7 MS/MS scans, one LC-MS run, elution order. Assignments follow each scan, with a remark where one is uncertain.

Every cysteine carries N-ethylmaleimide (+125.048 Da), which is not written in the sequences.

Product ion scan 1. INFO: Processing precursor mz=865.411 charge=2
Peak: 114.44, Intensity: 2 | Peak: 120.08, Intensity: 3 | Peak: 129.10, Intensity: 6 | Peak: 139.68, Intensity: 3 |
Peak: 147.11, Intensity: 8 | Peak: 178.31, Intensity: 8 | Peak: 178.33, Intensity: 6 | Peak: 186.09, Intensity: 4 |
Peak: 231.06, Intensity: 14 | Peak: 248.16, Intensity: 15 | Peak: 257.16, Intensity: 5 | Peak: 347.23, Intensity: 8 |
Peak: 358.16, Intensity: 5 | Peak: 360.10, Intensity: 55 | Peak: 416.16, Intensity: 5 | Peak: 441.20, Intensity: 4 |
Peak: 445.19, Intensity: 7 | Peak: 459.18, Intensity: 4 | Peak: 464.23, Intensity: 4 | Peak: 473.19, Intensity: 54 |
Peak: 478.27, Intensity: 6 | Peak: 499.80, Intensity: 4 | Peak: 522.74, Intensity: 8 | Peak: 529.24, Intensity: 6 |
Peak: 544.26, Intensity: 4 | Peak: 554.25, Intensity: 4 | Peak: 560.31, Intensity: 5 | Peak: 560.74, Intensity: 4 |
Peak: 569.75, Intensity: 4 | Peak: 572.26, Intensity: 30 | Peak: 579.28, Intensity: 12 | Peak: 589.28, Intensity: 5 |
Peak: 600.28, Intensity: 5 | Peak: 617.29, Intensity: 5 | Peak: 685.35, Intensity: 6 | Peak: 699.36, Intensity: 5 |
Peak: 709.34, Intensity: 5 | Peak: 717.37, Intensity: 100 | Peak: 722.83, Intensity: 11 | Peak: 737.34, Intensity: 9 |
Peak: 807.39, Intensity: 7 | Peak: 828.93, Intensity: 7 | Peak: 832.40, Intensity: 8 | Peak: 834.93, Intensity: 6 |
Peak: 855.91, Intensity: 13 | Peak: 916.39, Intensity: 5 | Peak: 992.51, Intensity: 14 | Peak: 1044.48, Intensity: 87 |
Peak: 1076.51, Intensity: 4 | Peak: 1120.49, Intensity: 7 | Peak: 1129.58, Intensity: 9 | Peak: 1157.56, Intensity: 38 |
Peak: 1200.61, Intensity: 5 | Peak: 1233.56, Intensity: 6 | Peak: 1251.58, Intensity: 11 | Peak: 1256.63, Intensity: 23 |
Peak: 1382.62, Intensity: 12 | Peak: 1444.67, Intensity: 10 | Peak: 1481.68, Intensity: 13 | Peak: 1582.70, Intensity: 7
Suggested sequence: DDEIVLPDDPRGEMK isolated at M+1, 99%
Theoretical neutral mass: 1727.8036 Da
Cleavages seen: 9 of 14
Order taken from the database: P7-D8, P10-M14
Peak labels: y1-H2O 129.10, y1 147.11, b2 231.06, int. DEI 358.16, b3 360.10, int. LPDD 441.20, a4 445.19, b4 473.19, y9^2+ 522.74, a5 544.26, b5-H2O 554.25, b5 572.26, y10^2+ 579.28, y6-H2O 699.36, y6 717.37, y14^2+ 807.39, y7 832.40, y9 1044.48, y10 1157.56, y11 1256.63, b14 1582.70

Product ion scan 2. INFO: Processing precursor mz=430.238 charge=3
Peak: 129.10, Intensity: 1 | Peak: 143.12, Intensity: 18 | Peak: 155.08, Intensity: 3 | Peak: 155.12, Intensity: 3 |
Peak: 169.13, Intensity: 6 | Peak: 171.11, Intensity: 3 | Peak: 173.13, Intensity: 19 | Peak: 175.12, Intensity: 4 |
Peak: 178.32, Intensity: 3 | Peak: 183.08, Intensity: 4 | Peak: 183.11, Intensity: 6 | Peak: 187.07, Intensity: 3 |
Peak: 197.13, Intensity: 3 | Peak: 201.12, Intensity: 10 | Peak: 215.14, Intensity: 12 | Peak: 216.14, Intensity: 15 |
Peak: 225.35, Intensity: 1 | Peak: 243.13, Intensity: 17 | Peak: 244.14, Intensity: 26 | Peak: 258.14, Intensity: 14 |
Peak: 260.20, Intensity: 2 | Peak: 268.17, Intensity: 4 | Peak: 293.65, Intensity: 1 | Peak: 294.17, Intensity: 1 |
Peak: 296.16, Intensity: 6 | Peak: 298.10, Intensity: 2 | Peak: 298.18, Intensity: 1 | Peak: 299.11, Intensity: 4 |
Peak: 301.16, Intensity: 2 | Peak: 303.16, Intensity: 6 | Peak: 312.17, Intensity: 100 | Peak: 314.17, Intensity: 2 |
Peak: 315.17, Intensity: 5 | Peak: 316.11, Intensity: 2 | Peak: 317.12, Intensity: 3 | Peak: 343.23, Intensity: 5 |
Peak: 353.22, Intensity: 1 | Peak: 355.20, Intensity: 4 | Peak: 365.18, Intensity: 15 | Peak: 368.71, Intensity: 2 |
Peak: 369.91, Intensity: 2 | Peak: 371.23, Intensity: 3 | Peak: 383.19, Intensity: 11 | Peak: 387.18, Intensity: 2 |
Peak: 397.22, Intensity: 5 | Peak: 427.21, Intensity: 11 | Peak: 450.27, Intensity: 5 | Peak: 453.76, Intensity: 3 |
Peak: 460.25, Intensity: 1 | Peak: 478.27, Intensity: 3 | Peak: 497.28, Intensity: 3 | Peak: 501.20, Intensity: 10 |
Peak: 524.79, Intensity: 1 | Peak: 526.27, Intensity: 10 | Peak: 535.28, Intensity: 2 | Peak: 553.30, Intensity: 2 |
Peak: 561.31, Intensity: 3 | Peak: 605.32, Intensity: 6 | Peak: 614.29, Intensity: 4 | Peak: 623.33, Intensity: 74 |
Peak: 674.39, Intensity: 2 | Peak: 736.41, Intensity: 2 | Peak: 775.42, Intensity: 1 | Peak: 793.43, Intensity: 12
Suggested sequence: (pyro)-EALSIGIPVDHR, 75%
Peak labels: int. IG-CO 143.12, a2 155.08, int. PV-CO 169.13, int. IG 171.11, int. LS-CO 173.13, y1 175.12, b2 183.08, int. LS-H2O 183.11, int. PV 197.13, int. LS 201.12, int. SIG 258.14, a3 268.17, y2-H2O 294.17, b3 296.16, y5-H2O^2+ 303.16, y5^2+ 312.17, a4 355.20, b4-H2O 365.18, y6^2+ 368.71, int. LSIG 371.23, b4 383.19, y7^2+ 397.22, y3 427.21, y8^2+ 453.76, b5-H2O 478.27, y9^2+ 497.28, y4 526.27, b6-H2O 535.28, b6 553.30, y5-H2O 605.32, y5 623.33, y6 736.41, y7-H2O 775.42, y7 793.43

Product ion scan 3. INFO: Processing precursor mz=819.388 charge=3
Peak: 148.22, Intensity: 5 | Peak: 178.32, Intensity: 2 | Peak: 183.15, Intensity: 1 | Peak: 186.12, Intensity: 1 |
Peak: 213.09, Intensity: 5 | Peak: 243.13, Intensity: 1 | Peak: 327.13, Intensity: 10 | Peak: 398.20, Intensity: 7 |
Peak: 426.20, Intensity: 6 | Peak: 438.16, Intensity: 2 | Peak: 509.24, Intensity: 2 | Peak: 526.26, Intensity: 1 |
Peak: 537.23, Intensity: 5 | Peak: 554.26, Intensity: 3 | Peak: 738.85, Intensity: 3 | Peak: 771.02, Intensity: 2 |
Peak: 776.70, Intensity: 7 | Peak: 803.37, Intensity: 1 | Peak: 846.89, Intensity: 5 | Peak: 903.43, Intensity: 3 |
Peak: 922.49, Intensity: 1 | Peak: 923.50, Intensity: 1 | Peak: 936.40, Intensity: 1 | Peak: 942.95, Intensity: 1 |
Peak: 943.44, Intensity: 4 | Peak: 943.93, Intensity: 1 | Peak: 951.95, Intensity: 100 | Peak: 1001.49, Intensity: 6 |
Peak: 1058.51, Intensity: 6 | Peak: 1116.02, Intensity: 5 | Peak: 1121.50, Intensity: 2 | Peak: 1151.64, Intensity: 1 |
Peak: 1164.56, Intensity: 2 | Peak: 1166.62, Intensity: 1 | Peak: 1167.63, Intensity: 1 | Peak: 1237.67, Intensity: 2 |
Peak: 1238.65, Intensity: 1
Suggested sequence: GAPDNVPISESSPLRPESCYGR, 90%
Theoretical neutral mass: 2455.1438 Da
Cleavages seen: 9 of 21
Taxon: Rhodotorula toruloides
Order taken from the database: G1-A2, S11-R22
Peak labels: int. PD 213.09, int. PDN 327.13, int. PDNV 426.20, b5-NH3 438.16, a6 526.26, b6-NH3 537.23, b6 554.26, y12^2+ 738.85, y20^3+ 776.70, y13^2+ 803.37, y14^2+ 846.89, y15^2+ 903.43, y16-H2O^2+ 942.95, y16-NH3^2+ 943.44, y16^2+ 951.95, y17^2+ 1001.49, y18^2+ 1058.51, y19^2+ 1116.02, y20^2+ 1164.56

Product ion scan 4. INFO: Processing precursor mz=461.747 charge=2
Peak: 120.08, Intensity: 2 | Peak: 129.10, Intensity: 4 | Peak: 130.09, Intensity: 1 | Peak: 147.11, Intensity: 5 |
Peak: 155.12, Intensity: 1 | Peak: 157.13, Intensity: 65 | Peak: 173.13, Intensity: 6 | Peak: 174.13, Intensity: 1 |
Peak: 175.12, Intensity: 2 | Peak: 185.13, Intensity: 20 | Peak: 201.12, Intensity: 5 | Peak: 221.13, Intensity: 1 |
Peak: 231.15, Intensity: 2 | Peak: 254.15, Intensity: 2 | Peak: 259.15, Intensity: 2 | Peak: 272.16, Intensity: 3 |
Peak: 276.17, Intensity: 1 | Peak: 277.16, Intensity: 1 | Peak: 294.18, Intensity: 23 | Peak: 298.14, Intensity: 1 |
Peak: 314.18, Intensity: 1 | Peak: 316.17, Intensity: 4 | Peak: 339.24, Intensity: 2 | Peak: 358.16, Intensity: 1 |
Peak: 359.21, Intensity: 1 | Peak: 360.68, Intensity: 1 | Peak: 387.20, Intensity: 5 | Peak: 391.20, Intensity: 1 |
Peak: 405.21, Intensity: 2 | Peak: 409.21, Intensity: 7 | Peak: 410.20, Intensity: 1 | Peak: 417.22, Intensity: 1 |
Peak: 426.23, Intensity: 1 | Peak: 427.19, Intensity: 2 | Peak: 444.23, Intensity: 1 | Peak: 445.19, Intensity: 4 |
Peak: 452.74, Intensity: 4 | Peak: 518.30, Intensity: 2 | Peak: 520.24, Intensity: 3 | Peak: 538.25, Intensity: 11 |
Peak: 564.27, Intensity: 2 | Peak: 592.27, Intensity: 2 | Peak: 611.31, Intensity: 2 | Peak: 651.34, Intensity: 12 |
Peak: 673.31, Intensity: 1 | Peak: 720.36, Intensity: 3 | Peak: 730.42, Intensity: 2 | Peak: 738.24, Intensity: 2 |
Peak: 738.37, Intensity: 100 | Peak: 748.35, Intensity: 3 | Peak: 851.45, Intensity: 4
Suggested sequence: ALSLEDFK, 99%
Theoretical neutral mass: 921.4807 Da
Cleavages seen: 7 of 7
Order taken from the database: none
Peak labels: imm(F) 120.08, y1-H2O 129.10, y1-NH3 130.09, y1 147.11, a2 157.13, int. LS-CO 173.13, b2 185.13, int. LS 201.12, b3-H2O 254.15, b3 272.16, y2-H2O 276.17, y2-NH3 277.16, y2 294.18, int. LED 358.16, y6-H2O^2+ 360.68, y3-H2O 391.20, y3 409.21, y7-H2O^2+ 417.22, y7^2+ 426.23, int. SLED 445.19, precursor-H2O^2+ 452.74, y4-H2O 520.24, y4 538.25, b6-H2O 611.31, y5 651.34, y6-H2O 720.36, y6 738.37, y7 851.45

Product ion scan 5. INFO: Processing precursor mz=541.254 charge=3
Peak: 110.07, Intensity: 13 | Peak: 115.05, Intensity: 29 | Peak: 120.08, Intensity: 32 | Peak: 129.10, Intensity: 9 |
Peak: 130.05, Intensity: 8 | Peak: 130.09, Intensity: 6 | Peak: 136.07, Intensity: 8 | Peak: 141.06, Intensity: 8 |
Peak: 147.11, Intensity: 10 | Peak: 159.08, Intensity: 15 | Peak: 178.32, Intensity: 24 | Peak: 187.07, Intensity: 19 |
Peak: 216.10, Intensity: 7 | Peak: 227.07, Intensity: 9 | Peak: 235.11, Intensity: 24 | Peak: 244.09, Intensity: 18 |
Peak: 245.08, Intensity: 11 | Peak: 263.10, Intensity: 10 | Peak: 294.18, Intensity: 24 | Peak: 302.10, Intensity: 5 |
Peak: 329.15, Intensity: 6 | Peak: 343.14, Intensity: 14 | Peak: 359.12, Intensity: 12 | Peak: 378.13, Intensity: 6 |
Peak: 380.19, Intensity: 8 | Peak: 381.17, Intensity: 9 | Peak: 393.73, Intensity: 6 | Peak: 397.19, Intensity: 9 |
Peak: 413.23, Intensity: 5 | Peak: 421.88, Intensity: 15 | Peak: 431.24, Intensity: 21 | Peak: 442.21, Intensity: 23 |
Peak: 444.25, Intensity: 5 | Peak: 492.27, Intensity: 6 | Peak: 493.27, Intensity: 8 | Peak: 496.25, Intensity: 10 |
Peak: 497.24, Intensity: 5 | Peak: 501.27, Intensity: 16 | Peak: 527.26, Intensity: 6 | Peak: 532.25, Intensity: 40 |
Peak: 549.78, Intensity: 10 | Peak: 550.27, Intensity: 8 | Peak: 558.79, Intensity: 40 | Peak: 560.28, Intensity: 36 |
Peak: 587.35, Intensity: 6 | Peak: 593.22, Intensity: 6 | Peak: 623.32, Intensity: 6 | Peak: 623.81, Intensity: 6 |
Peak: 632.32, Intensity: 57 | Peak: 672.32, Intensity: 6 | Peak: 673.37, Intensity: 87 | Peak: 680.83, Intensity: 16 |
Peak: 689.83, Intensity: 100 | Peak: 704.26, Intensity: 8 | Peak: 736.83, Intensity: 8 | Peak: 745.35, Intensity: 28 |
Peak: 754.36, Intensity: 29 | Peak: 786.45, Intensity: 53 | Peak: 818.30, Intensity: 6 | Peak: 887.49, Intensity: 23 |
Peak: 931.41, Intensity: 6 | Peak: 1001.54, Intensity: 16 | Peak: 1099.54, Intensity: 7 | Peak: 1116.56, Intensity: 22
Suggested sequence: GGEDFDNTLLEHFK, 99%
Theoretical neutral mass: 1620.7420 Da
Cleavages seen: 12 of 13
Order taken from the database: none
Peak labels: imm(H) 110.07, b2 115.05, imm(F) 120.08, y1-H2O 129.10, y1-NH3 130.09, y1 147.11, int. GE-CO 159.08, int. GE 187.07, a3 216.10, int. ED-H2O 227.07, int. DF-CO 235.11, b3 244.09, int. ED 245.08, int. DF 263.10, y2 294.18, int. GED 302.10, b4 359.12, int. DFD 378.13, int. LEH 380.19, y6^2+ 393.73, y3-H2O 413.23, y3 431.24, y7^2+ 444.25, y8-H2O^2+ 492.27, y8^2+ 501.27, int. LEHF 527.26, y9-H2O^2+ 549.78, y9-NH3^2+ 550.27, y9^2+ 558.79, y4 560.28, y10-H2O^2+ 623.32, y10-NH3^2+ 623.81, y10^2+ 632.32, y5 673.37, y11-H2O^2+ 680.83, y11^2+ 689.83, y12-H2O^2+ 745.35, y12^2+ 754.36, y6 786.45, b8-H2O 818.30, y7 887.49, y8 1001.54, y9-NH3 1099.54, y9 1116.56

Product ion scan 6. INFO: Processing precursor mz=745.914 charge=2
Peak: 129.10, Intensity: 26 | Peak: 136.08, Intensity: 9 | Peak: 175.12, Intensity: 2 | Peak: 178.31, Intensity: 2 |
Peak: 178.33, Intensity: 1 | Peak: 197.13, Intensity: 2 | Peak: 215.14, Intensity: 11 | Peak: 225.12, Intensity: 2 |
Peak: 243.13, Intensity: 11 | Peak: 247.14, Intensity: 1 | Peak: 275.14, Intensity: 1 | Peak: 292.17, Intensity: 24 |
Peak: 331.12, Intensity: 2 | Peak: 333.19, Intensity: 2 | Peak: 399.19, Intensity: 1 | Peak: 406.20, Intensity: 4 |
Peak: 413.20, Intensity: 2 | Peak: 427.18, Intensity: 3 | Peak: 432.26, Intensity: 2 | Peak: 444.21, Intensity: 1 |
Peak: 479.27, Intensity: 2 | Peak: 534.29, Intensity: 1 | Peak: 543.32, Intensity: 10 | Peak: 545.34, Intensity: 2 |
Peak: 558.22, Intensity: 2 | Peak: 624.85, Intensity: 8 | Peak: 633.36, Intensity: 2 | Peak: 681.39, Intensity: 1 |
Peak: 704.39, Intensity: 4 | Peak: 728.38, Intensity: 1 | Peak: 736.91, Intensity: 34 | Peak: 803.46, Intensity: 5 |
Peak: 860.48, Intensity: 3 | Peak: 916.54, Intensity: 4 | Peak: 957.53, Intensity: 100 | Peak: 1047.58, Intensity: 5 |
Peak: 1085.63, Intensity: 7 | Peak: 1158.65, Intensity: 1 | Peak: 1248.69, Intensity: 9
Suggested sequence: EIYKPDSLIVGTR, 99%
Theoretical neutral mass: 1489.8140 Da
Cleavages seen: 9 of 12
Order taken from the database: D6-L8, G11-T12
Peak labels: imm(Y) 136.08, y1 175.12, a2 215.14, b2-H2O 225.12, b2 243.13, int. YK 292.17, y3 333.19, b3 406.20, int. PDSL 413.20, y4 432.26, y9^2+ 479.27, b4 534.29, y10^2+ 543.32, y5 545.34, y11^2+ 624.85, y12^2+ 681.39, precursor-H2O^2+ 736.91, y8 860.48, y9 957.53, y10 1085.63, b10 1158.65, y11 1248.69

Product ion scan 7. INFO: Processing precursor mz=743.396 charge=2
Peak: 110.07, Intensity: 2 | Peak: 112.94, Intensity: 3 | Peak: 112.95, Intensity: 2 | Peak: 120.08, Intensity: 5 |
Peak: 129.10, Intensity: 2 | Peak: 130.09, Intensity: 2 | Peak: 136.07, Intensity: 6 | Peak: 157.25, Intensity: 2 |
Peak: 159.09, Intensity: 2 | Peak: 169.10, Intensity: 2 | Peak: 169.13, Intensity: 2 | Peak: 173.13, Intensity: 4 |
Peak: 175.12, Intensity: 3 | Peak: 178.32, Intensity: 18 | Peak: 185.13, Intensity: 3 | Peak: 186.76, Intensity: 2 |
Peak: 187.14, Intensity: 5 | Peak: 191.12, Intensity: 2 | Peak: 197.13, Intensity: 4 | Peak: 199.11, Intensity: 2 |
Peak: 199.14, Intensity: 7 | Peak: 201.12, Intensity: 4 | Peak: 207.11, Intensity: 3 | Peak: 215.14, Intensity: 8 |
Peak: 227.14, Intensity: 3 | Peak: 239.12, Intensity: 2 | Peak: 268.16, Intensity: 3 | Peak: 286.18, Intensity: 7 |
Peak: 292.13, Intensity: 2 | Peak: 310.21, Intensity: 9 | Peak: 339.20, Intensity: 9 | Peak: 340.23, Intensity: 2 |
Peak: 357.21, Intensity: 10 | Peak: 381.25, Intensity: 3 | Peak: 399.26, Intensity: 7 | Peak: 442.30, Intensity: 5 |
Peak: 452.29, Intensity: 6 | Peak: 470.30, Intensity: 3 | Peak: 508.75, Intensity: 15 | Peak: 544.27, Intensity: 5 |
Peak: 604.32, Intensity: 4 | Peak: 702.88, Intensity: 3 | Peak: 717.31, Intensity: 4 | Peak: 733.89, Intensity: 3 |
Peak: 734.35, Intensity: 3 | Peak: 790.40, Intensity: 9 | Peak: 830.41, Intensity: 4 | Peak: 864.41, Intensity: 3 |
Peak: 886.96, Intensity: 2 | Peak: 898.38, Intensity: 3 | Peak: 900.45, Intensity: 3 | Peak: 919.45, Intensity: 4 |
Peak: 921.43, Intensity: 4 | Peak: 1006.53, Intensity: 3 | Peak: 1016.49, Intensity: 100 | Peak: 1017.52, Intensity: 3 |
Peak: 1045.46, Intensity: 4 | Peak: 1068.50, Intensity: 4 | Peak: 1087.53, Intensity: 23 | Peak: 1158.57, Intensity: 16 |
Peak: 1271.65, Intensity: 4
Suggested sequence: LTLAAPEWYH(ox)LR, 70%
Peak labels: imm(H) 110.07, imm(Y) 136.07, imm(W) 159.09, int. AP 169.10, y1 175.12, int. LA 185.13, a2 187.14, b2-H2O 197.13, b2 215.14, int. TLA-H2O 268.16, int. TLA 286.18, b3-H2O 310.21, int. TLAA 357.21, b4-H2O 381.25, b4 399.26, a5 442.30, b5-H2O 452.29, b5 470.30, y7^2+ 508.75, y8^2+ 544.27, y4 604.32, y5 790.40, y6 919.45, y7 1016.49, y8 1087.53, y9 1158.57, y10 1271.65

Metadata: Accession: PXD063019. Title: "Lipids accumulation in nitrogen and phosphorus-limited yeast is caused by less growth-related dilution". Organisms in this study: Yarrowia lipolytica and Rhodotorula toruloides. Experimental condition: strain: IFO0880; material: cells; method: label-free data-dependent acquisition, Orbitrap Fusion Lumos. The digest was prepared with trypsin. Fragment ions were generated by HCD.